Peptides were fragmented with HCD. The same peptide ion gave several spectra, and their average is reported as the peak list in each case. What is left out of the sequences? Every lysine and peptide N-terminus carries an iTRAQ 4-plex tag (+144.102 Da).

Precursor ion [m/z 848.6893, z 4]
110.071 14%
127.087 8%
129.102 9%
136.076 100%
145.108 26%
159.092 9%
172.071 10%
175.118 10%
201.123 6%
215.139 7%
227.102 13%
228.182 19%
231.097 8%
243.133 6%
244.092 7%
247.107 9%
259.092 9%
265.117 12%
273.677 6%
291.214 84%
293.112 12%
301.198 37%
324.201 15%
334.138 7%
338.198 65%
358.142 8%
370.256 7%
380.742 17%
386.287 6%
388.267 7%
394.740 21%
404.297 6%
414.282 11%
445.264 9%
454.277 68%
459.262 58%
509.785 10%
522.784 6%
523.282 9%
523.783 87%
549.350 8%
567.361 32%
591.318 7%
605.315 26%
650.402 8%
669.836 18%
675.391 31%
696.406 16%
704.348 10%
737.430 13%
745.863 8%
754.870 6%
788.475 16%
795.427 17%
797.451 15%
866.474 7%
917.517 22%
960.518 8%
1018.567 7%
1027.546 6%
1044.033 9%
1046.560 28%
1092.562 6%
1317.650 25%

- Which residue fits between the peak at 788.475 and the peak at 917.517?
  The residue matching the gap of 129.042 is glutamate (E), residue mass 129.043.

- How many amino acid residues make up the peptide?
  Residues: 22.

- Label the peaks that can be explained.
  291.214  y1 +K
454.277  y2 +Y
567.361  y3 +I
696.406  y4 +E
797.451  y5 +T
960.518  y6 +Y
1317.650  y9 +PEM
795.427  y10++ +K
1027.546  y14++
273.677  b2++ +KE
675.391  b3 +E
338.198  b3++
788.475  b4 +I
394.740  b4++
917.517  b5 +E
459.262  b5++
1046.560  b6 +E
523.783  b6++
605.315  b7++ +Y
669.836  b8++ +E
549.350  y3-H2O
704.348  b9-H2O++
754.870  b10-H2O++
1018.567  a6
215.139  int EI-CO
227.102  int PE
231.097  int TE
243.133  int EI
247.107  int TY-H2O
259.092  int EE
265.117  int TY
293.112  int EY
358.142  int PEM
370.256  int KP
386.287  int IK
650.402  int TYIK
136.076  Y immonium
145.108  cleaved tag

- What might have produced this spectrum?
  KEEIEEYESTYIKPEMYTEIYK
Probability: 0.99